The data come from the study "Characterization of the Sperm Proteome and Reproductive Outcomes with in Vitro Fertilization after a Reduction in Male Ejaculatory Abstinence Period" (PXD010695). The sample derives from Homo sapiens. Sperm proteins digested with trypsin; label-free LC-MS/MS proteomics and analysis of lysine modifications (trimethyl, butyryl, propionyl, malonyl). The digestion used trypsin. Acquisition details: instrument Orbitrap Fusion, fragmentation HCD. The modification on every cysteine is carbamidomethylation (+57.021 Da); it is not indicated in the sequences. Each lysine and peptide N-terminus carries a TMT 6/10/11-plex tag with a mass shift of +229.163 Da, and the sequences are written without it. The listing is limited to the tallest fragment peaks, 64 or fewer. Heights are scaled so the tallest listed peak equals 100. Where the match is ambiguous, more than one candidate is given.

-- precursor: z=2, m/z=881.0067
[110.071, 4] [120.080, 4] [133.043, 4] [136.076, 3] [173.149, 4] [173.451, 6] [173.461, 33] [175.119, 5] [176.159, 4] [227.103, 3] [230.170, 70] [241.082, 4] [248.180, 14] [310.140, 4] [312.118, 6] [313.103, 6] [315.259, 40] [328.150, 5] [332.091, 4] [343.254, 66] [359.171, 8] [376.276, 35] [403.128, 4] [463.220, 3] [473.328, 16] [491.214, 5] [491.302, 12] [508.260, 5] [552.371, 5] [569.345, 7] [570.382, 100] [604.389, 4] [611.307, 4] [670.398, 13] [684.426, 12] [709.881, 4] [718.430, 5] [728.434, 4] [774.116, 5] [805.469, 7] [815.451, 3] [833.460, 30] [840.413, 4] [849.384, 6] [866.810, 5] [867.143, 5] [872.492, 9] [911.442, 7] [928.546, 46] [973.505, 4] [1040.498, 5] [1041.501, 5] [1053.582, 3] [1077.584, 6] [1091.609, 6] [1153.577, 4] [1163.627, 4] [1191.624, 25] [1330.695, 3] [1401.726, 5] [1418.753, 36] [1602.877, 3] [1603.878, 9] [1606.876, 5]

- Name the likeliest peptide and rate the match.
  IPETYPFNPPK
How sure: 99%

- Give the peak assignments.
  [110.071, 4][unassigned] [120.080, 4][immonium F] [133.043, 4][unassigned] [136.076, 3][immonium Y] [173.149, 4][unassigned] [173.451, 6][unassigned] [173.461, 33][unassigned] [175.119, 5][unassigned] [176.159, 4][unassigned] [227.103, 3][internal-PE] [230.170, 70][cleaved tag] [241.082, 4][unassigned] [248.180, 14][unassigned] [310.140, 4][internal-PET-H2O] [312.118, 6][unassigned] [313.103, 6][unassigned] [315.259, 40][a1] [328.150, 5][internal-PET] [332.091, 4][unassigned] [343.254, 66][b1] [359.171, 8][internal-PFN] [376.276, 35][y1] [403.128, 4][unassigned] [463.220, 3][unassigned] [473.328, 16][y2] [491.214, 5][internal-PETY] [491.302, 12][unassigned] [508.260, 5][unassigned] [552.371, 5][y3-H2O] [569.345, 7][b3] [570.382, 100][y3] [604.389, 4][unassigned] [611.307, 4][unassigned] [670.398, 13][b4] [684.426, 12][y4] [709.881, 4][y10^2] [718.430, 5][unassigned] [728.434, 4][unassigned] [774.116, 5][unassigned] [805.469, 7][a5] [815.451, 3][b5-H2O] [833.460, 30][b5] [840.413, 4][unassigned] [849.384, 6][unassigned] [866.810, 5][unassigned] [867.143, 5][unassigned] [872.492, 9][prec-NH3^2] [911.442, 7][unassigned] [928.546, 46][y6] [973.505, 4][unassigned] [1040.498, 5][unassigned] [1041.501, 5][unassigned] [1053.582, 3][unassigned] [1077.584, 6][b7] [1091.609, 6][y7] [1153.577, 4][unassigned] [1163.627, 4][a8] [1191.624, 25][b8] [1330.695, 3][unassigned] [1401.726, 5][y10-NH3] [1418.753, 36][y10] [1602.877, 3][unassigned] [1603.878, 9][unassigned] [1606.876, 5][unassigned]

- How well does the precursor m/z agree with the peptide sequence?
  Calc. m/z 881.0030, error +4.2 ppm.

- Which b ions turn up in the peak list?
  b1, b3, b4, b5, b7 and b8.

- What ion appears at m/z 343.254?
  The signal at m/z 343.254 is annotated b1: the first residue (I), charge 1+.

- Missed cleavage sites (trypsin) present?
  No, none.